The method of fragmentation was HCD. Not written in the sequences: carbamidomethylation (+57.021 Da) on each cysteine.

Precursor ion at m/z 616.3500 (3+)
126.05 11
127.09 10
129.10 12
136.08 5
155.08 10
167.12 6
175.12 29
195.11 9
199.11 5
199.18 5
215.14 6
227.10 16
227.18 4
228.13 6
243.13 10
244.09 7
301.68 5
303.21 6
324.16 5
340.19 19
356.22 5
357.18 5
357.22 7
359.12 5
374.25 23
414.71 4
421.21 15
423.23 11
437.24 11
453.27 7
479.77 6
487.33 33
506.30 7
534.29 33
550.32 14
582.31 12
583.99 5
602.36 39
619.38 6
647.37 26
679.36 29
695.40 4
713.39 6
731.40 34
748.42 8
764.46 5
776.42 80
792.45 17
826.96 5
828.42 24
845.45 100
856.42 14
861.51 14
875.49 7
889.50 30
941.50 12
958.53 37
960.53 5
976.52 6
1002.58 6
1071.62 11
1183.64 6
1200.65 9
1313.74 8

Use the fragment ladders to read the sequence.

The precursor appears at m/z 616.3500 with charge 3+; its neutral mass is 1846.028 Da.

We read the y series from the C-terminus, starting from water plus a proton (19.018):
y1 175.12: +156.10 = R
y2 303.21: +128.09 = K
y3 374.25: +71.04 = A
y4 487.33: +113.08 = L/I
y5 602.36: +115.03 = D
y6 731.40: +129.04 = E
y7 845.45: +114.05 = N
y8 958.53: +113.08 = L/I
y9 1071.62: +113.09 = L/I
y10 1200.65: +129.03 = E
y11 1313.74: +113.09 = L/I
Last y ion to whole peptide (MH+): 533.30 = a gap of unknown composition

We read the b series from the N-terminus, starting from a proton (1.007):
b2 195.11: +194.10 = a gap consistent with P + P
b4 421.21: +226.10 = a gap that fits E + P (order open)
b5 534.29: +113.08 = L/I
b6 647.37: +113.08 = L/I
b7 776.42: +129.05 = E
b8 889.50: +113.08 = L/I
b9 1002.58: +113.08 = L/I

The steps fix [194.10][226.10]LLELLNEDLAKR, where a mass stands for residues that they leave open. I and L are not distinguished.

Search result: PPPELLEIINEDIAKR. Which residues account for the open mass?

Gap 194.10 -> PP (194.106)
Gap 226.10 -> PE (226.095)
Its calculated mass is 1846.020 Da, and the precursor gives 1846.028.

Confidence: 99%
Ion assignments:
mz,ion
167.12,a2
175.12,y1
195.11,b2
199.11,PE-CO internal
199.18,LL-CO internal
215.14,EL-CO internal
227.10,PE internal
227.18,LL internal
228.13,IN internal
243.13,EL internal
244.09,NE internal
301.68,y5^2+
303.21,y2
324.16,PPE internal
340.19,PEL internal
356.22,ELL internal
357.18,INE internal
357.22,y3-NH3
359.12,NED internal
374.25,y3
414.71,y7-NH3^2+
421.21,b4
423.23,y7^2+
437.24,PPEL internal
453.27,PELL internal
479.77,y8^2+
487.33,y4
506.30,a5
534.29,b5
550.32,PPELL internal
582.31,PELLE internal
583.99,y15^3+
602.36,y5
619.38,a6
647.37,b6
679.36,PPELLE internal
695.40,PELLEI internal
713.39,y6-H2O
731.40,y6
748.42,a7
776.42,b7
826.96,y14^2+
828.42,y7-NH3
845.45,y7
861.51,a8
875.49,y15^2+
889.50,b8
941.50,y8-NH3
958.53,y8
1002.58,b9
1071.62,y9
1183.64,y10-NH3
1200.65,y10
1313.74,y11